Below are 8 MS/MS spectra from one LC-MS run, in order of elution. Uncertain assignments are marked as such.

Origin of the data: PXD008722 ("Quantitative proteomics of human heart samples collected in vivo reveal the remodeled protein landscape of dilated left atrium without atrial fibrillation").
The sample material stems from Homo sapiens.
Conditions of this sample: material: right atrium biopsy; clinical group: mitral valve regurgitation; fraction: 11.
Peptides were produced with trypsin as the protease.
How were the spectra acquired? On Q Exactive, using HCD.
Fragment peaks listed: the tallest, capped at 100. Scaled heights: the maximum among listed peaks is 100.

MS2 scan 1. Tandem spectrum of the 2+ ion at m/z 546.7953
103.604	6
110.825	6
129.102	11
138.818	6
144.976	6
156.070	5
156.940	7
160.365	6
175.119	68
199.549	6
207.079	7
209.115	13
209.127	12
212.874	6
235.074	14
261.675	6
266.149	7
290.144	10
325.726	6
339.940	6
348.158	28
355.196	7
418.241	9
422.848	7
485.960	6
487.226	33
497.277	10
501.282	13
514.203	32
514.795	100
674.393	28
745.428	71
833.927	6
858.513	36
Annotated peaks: 175.119 [y1], 290.144 [y2], 418.241 [y3], 674.393 [y5], 745.428 [y6], 858.513 [y7], 235.074 [b2], 348.158 [b3], 355.196 [b4-CH4SO], 207.079 [a2], 514.795 [precursor-CH4SO++]
Best hit: M[+15.9949]SLAQKKDR - 0.99

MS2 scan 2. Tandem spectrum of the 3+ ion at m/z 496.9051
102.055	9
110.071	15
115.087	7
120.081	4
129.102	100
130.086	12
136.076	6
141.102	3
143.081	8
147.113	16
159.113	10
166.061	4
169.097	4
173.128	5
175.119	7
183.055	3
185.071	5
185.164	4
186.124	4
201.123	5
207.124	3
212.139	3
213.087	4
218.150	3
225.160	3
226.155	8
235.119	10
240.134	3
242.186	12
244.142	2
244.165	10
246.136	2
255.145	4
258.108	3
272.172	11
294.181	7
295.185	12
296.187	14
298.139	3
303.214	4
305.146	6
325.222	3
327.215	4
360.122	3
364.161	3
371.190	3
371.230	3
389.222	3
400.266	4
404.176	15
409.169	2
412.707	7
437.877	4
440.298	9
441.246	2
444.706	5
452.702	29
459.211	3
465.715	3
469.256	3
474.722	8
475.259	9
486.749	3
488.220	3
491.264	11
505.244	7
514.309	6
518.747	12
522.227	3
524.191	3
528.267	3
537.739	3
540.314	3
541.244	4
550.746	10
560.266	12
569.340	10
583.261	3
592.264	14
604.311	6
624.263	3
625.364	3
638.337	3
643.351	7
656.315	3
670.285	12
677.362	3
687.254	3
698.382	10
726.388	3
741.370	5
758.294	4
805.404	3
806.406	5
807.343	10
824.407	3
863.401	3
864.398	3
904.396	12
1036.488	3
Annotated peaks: -
Best hit: no confident match

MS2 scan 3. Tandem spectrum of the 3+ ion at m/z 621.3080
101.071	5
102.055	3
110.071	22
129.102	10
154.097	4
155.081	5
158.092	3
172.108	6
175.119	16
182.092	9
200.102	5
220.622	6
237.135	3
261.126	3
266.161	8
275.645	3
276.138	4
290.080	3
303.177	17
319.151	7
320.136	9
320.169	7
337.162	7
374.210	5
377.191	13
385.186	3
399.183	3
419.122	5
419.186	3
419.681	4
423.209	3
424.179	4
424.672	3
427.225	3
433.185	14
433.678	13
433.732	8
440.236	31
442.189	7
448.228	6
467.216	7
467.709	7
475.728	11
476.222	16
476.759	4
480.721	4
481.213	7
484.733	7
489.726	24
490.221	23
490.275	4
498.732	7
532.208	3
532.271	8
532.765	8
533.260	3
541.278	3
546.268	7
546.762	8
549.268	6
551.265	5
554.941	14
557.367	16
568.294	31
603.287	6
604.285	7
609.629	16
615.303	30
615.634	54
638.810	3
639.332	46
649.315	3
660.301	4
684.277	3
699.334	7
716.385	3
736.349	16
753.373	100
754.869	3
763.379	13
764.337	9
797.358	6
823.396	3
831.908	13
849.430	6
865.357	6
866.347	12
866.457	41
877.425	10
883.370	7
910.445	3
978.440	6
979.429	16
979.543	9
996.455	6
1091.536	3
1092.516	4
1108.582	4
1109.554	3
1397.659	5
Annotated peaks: 175.119 [y1], 303.177 [y2], 440.236 [y3], 220.622 [y3++], 568.294 [y4], 639.332 [y5], 320.169 [y5++], 753.373 [y6], 377.191 [y6++], 866.457 [y7], 433.732 [y7++], 979.543 [y8], 490.275 [y8++], 1108.582 [y9], 1397.659 [y11], 699.334 [y11++], 763.379 [y12++], 831.908 [y13++], 554.941 [y13+++], 200.102 [b2], 337.162 [b3], 883.370 [b7], 442.189 [b7++], 996.455 [b8], 498.732 [b8++], 158.092 [y1-NH3], 423.209 [y3-NH3], 551.265 [y4-NH3], 276.138 [y4-NH3++], 736.349 [y6-NH3], 849.430 [y7-NH3], 754.869 [y12-NH3++], 823.396 [y13-NH3++], 182.092 [b2-H2O], 319.151 [b3-H2O], 320.136 [b3-NH3], 448.228 [b4-NH3], 865.357 [b7-H2O], 866.347 [b7-NH3], 433.185 [b7-H2O++], 433.678 [b7-NH3++], 978.440 [b8-H2O], 979.429 [b8-NH3], 489.726 [b8-H2O++], 490.221 [b8-NH3++], 1091.536 [b9-H2O], 1092.516 [b9-NH3], 546.268 [b9-H2O++], 546.762 [b9-NH3++], 603.287 [b10-H2O++], 638.810 [b11-H2O++], 101.071 [a1], 172.108 [a2], 615.303 [precursor-H2O+++], 615.634 [precursor-NH3+++], 266.161 [int. HK], 290.080 [int. C[+57.0215]E], 419.122 [int. C[+57.0215]EE], 532.208 [int. C[+57.0215]EEL], 102.055 [immonium E], 110.071 [immonium H]
Best hit: QAHKC[+57.0215]EELLNAQHQR - 0.99

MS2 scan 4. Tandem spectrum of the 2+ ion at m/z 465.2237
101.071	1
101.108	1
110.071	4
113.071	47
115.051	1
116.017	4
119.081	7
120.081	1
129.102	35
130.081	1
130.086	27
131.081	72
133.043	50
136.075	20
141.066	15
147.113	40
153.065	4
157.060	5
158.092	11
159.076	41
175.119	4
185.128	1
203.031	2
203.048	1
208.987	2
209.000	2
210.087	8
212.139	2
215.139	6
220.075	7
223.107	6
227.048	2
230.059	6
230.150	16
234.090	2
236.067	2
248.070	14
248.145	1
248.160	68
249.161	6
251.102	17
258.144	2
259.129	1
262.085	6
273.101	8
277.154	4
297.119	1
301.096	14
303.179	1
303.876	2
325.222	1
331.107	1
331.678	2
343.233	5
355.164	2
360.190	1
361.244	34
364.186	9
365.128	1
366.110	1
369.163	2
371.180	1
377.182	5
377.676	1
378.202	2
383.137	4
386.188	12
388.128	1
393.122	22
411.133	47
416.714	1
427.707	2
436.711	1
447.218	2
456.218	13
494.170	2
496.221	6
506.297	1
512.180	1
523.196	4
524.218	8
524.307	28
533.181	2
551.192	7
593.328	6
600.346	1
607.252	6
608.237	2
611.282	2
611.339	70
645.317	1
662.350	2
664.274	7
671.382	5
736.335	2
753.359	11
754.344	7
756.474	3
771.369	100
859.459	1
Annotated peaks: 147.113 [y1], 248.160 [y2], 361.244 [y3], 524.307 [y4], 611.339 [y5], 771.369 [y6], 386.188 [y6++], 436.711 [y7++], 159.076 [b2], 129.102 [y1-H2O], 130.086 [y1-NH3], 230.150 [y2-H2O], 343.233 [y3-H2O], 506.297 [y4-H2O], 593.328 [y5-H2O], 753.359 [y6-H2O], 754.344 [y6-NH3], 377.182 [y6-H2O++], 377.676 [y6-NH3++], 427.707 [y7-H2O++], 141.066 [b2-H2O], 301.096 [b3-H2O], 388.128 [b4-H2O], 551.192 [b5-H2O], 664.274 [b6-H2O], 131.081 [a2], 456.218 [precursor-H2O++], 215.139 [int. LT], 220.075 [int. C[+57.0215]S-CO], 223.107 [int. SY-CO], 230.059 [int. C[+57.0215]S-H2O], 234.090 [int. TC[+57.0215]-CO], 248.070 [int. C[+57.0215]S], 249.161 [int. YL-CO], 251.102 [int. SY], 262.085 [int. TC[+57.0215]], 277.154 [int. YL], 360.190 [int. YLT-H2O], 364.186 [int. SYL], 378.202 [int. YLT], 393.122 [int. C[+57.0215]SY-H2O], 411.133 [int. C[+57.0215]SY], 512.180 [int. TC[+57.0215]SY], 524.218 [int. C[+57.0215]SYL], 101.108 [immonium K], 133.043 [immonium C(cam)], 136.075 [immonium Y]
Best hit: GTC[+57.0215]SYLTK - 0.99

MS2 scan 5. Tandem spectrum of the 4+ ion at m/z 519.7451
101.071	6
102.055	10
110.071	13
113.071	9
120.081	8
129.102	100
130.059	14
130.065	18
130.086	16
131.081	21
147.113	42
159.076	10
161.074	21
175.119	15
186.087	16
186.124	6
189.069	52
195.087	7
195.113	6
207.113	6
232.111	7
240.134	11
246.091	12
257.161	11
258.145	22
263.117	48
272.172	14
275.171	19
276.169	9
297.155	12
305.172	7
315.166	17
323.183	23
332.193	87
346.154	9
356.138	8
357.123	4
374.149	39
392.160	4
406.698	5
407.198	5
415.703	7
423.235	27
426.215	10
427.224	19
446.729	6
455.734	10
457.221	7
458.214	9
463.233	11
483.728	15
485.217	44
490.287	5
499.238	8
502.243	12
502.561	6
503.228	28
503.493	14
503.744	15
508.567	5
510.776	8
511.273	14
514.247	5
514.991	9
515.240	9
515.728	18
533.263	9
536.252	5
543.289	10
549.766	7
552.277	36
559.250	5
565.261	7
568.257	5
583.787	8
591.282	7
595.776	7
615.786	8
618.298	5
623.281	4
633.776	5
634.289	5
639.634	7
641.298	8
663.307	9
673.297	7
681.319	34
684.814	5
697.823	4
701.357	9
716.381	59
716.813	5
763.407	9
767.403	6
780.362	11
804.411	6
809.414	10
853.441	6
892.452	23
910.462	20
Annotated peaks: -
Best hit: none found

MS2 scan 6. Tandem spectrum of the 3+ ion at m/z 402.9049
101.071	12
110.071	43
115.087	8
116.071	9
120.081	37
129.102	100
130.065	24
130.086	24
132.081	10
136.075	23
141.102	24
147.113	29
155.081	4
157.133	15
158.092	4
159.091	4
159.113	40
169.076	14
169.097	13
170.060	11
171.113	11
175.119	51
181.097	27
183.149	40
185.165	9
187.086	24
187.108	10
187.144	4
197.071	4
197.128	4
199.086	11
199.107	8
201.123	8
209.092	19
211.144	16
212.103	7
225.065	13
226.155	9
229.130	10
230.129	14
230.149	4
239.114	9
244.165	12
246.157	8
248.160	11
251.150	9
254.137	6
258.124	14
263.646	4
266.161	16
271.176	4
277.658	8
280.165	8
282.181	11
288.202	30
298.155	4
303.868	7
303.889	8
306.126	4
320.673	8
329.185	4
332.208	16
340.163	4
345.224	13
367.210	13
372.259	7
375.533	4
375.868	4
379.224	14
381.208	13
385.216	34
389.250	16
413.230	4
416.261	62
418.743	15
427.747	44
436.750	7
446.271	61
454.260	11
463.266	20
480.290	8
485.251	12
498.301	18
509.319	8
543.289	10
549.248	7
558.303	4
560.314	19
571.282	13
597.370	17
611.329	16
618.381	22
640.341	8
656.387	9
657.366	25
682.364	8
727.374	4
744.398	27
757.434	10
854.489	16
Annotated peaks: 147.113 [y1], 244.165 [y2], 372.259 [y3], 509.319 [y4], 656.387 [y5], 757.434 [y6], 379.224 [y6++], 854.489 [y7], 427.747 [y7++], 463.266 [y8++], 169.097 [b2], 282.181 [b3], 129.102 [y1-H2O], 130.086 [y1-NH3], 226.155 [y2-H2O], 418.743 [y7-H2O++], 454.260 [y8-H2O++], 141.102 [a2], 413.230 [int. FHK], 611.329 [int. PTFHK], 110.071 [immonium H], 120.081 [immonium F]
Best hit: APIAPTFHKPK - 0.99

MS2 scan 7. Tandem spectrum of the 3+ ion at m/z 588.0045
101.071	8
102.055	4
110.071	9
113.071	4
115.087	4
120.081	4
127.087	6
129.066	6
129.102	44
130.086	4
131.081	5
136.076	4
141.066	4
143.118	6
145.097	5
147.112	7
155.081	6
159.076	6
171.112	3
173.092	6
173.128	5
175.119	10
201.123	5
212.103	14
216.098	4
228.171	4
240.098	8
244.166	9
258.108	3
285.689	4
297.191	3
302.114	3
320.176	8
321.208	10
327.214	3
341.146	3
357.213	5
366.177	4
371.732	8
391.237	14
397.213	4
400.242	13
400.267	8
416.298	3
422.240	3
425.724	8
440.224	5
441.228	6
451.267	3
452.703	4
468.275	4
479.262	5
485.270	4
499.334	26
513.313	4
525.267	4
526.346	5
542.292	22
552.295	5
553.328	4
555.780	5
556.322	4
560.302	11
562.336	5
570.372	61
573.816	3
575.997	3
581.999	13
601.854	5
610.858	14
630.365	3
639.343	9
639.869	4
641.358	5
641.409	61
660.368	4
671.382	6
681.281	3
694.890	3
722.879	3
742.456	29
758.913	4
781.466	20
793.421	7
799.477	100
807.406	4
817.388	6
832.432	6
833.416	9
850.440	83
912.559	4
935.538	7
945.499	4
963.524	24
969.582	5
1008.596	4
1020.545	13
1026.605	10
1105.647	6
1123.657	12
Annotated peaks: 147.112 [y1], 244.166 [y2], 400.267 [y3], 499.334 [y4], 570.372 [y5], 285.689 [y5++], 641.409 [y6], 321.208 [y6++], 742.456 [y7], 371.732 [y7++], 799.477 [y8], 400.242 [y8++], 912.559 [y9], 969.582 [y10], 1026.605 [y11], 1123.657 [y12], 562.336 [y12++], 610.858 [y13++], 228.171 [b2], 357.213 [b3], 485.270 [b4], 542.292 [b5], 639.343 [b6], 320.176 [b6++], 793.421 [b8], 397.213 [b8++], 850.440 [b9], 425.724 [b9++], 963.524 [b10], 1020.545 [b11], 129.102 [y1-H2O], 130.086 [y1-NH3], 781.466 [y8-H2O], 391.237 [y8-H2O++], 1008.596 [y11-H2O], 1105.647 [y12-H2O], 553.328 [y12-H2O++], 601.854 [y13-H2O++], 630.365 [y14-H2O++], 694.890 [y15-NH3++], 758.913 [y16-H2O++], 525.267 [b5-NH3], 832.432 [b9-H2O], 833.416 [b9-NH3], 552.295 [b12-H2O++], 581.999 [precursor-H2O+++], 127.087 [int. GP-CO], 131.081 [int. GT-CO], 141.066 [int. GT-H2O], 143.118 [int. GI-CO], 145.097 [int. TA-CO], 155.081 [int. GP], 159.076 [int. GT], 171.112 [int. GI], 173.092 [int. TA], 212.103 [int. PGG], 240.098 [int. EQ-H2O], 258.108 [int. EQ], 327.214 [int. AVR], 422.240 [int. PPGGI], 479.262 [int. PPGGIG], 101.071 [immonium Q], 102.055 [immonium E]
Best hit: KVEQGPPGGIGTAAVRPK - 0.99

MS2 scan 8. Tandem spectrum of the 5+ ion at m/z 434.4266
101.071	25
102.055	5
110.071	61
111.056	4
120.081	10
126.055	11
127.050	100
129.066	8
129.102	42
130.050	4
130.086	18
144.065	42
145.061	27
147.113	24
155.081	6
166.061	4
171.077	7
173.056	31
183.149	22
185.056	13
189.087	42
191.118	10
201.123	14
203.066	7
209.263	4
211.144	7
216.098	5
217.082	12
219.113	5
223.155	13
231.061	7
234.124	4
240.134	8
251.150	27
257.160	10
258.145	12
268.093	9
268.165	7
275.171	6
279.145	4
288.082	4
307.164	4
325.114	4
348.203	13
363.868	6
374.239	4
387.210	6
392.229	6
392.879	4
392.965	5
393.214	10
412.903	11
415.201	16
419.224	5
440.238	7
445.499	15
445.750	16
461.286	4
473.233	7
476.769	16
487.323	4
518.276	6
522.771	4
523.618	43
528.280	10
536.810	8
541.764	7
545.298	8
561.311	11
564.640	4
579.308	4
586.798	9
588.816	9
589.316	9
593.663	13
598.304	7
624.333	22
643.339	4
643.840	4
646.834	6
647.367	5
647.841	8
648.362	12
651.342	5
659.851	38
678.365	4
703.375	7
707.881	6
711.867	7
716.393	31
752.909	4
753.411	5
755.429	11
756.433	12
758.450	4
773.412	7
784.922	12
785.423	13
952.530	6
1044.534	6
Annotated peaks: -
Best hit: not identified